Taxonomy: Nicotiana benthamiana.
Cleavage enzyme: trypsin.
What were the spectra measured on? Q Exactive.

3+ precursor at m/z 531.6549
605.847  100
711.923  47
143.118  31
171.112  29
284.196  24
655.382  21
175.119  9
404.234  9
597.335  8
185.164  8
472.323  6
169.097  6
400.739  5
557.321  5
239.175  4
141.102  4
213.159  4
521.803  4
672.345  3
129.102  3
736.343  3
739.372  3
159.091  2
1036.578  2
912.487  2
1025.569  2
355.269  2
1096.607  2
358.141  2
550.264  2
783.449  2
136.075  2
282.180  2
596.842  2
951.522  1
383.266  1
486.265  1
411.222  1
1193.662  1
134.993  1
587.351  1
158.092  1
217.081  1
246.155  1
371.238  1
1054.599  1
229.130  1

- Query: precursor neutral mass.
  In daltons, 1591.943, from (m/z − 1.00728) × 3.

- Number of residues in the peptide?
  15 amino acid residues.

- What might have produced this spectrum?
  1. AVLVPALEGRDIIAR [almost certain, 99%]

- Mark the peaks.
  y1 +R at 175.119 | y2 +A at 246.155 | y4 +II at 472.323 | y5 +D at 587.351 | y7(2+) +GR at 400.739 | y9(2+) +LE at 521.803 | y10(2+) +A at 557.321 | y11(2+) +P at 605.847 | y12(2+) +V at 655.382 | y13(2+) +L at 711.923 | b2 +AV at 171.112 | b3 +L at 284.196 | b4 +V at 383.266 | y1-NH3 at 158.092 | y2-NH3 at 229.130 | y7-NH3 at 783.449 | y8-NH3 at 912.487 | y9-NH3 at 1025.569 | y10-NH3 at 1096.607 | y11-NH3 at 1193.662 | y11-H2O(2+) at 596.842 | y11-NH3(2+) at 597.335 | a2 at 143.118 | a4 at 355.269 | int PA-CO at 141.102 | int PA at 169.097 | int VL-CO at 185.164 | int VL at 213.159 | int PAL at 282.180 | int PALE at 411.222

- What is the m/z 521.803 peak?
  m/z 521.803 is labelled y9(2+), which refers to the last 9 residues (LEGRDIIAR), charge 2+.

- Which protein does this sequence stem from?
  RNA helicase (LOC107821343, A0A1S4CPU2, Nicotiana tabacum), residues 129 to 143.

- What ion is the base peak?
  m/z 605.847 is identified as y11(2+), representing the last 11 residues (PALEGRDIIAR), charge 2+.